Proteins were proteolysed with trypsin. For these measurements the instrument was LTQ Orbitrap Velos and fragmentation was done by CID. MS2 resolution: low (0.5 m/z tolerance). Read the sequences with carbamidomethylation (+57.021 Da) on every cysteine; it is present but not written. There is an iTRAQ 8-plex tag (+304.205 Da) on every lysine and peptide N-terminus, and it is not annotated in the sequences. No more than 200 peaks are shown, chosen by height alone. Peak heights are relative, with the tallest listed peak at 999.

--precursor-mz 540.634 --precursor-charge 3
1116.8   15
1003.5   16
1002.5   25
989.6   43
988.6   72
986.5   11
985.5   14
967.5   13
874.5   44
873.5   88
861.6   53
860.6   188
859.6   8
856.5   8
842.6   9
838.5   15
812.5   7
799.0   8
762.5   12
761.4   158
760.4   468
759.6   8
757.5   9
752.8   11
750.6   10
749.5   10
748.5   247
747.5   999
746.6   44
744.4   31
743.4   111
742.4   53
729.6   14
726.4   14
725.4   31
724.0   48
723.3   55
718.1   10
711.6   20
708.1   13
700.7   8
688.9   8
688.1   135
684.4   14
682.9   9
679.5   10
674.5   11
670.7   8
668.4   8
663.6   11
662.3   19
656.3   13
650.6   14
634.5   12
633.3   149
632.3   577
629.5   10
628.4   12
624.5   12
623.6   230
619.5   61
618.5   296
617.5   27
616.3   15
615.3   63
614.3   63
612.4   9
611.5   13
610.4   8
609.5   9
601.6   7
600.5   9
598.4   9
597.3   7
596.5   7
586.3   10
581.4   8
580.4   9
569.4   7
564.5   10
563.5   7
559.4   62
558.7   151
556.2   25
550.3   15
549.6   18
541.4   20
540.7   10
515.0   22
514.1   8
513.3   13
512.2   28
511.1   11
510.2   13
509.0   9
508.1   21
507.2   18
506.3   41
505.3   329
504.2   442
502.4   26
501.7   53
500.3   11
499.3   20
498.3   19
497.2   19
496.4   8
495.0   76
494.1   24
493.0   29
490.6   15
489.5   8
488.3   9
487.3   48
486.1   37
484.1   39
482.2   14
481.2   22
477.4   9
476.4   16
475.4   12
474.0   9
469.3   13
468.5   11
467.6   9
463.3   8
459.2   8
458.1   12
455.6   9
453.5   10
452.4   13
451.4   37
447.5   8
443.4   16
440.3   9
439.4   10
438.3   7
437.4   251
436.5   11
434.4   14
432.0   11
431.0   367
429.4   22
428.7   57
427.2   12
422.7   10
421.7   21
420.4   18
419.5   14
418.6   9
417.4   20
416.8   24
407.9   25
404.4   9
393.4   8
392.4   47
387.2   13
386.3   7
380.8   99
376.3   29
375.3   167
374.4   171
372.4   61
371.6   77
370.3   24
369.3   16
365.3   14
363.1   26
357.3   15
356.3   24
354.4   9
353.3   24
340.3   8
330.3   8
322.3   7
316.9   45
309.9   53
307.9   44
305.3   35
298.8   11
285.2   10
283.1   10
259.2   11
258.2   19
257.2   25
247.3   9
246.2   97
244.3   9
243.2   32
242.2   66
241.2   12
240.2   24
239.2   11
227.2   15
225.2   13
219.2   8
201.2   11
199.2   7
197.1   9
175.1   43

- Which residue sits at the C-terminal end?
  Residue: arginine (R).

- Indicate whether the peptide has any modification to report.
  No modifications to list.

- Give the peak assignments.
  b4+ 747.5 | y5+ 632.3 | y6+ 760.4 | y4+ 504.2 | b5++ 431.0 | b3+ 618.5 | y7++ 437.4 | b4+ 13C 748.5 | b8++ 623.6 | b5+ 860.6 | b4++ 374.4 | y6+ 13C 761.4 | y9++ or b7++ 558.7 | y5+ 13C 633.3 | b9++ 688.1 | y6-NH3+ 743.4 | y6++ 380.8 | y2+ 246.2 | y7+ 873.5 | b6+ 988.6 | b3+ 13C 619.5 | b5+ 13C 861.6 | b1+ 392.4 | y5++ 316.9 | y7+ 13C 874.5 | b6+ 13C 989.6 | y1+ 175.1 | y6-NH3+ 13C 744.4 | y8+ 1002.5 | y8+ 13C 1003.5 | b1+ 13C 393.4

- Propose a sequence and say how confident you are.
  SLLEIQQEEAR [99%]